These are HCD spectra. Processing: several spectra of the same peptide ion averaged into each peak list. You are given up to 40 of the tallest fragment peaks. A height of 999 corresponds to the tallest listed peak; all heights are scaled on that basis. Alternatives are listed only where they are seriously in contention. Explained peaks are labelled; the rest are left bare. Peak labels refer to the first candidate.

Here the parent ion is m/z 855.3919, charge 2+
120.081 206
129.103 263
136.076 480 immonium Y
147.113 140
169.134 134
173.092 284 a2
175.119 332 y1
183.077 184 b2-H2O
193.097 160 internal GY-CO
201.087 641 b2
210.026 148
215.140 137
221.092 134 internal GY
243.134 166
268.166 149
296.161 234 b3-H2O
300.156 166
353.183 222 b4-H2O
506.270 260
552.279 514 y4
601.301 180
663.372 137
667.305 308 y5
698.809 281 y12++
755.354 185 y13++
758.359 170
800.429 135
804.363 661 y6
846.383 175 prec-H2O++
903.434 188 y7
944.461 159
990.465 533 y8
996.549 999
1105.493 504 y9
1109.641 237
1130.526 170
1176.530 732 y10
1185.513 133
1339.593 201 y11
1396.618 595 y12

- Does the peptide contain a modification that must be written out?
  Yes, modified as follows: formylation on S14.

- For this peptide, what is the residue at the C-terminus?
  Arginine, symbol R.

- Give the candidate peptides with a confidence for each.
  EAIGYADSVHDYVS(+27.99)R
Probability correct: 99%
Other contenders: none found